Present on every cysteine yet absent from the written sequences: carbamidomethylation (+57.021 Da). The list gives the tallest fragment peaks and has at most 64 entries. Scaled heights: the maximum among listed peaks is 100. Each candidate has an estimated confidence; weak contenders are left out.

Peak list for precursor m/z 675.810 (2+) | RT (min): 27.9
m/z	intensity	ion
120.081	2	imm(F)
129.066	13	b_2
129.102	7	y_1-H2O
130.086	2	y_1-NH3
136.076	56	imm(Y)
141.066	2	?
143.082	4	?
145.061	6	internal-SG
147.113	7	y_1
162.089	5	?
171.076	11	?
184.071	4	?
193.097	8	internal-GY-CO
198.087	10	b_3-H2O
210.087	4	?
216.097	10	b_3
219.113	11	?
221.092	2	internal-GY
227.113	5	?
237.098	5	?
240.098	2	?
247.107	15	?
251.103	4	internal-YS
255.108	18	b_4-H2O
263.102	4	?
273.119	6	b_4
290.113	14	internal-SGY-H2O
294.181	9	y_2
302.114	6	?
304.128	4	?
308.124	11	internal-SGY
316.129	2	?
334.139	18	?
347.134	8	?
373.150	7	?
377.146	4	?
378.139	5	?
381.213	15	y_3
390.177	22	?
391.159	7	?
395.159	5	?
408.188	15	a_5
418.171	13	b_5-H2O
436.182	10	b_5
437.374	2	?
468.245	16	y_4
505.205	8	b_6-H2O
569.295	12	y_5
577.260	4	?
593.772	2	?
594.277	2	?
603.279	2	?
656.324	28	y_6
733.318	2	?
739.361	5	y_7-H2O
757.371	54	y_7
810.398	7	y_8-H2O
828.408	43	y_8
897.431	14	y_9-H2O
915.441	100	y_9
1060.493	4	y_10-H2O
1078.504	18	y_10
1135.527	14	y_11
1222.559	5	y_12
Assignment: GASGYSATSTSSFK
Match confidence: 0.99
Modifications: none
Chemical formula: C57H87N15O23
Calculated monoisotopic mass: 1349.6099 Da
Intensity explained: 76%
Taxon: Homo sapiens
Measured neutral mass: 1349.605 Da
Order not shown by the fragments: G1-A2

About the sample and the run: The biological material was derived from Homo sapiens. Fragmentation type: HCD.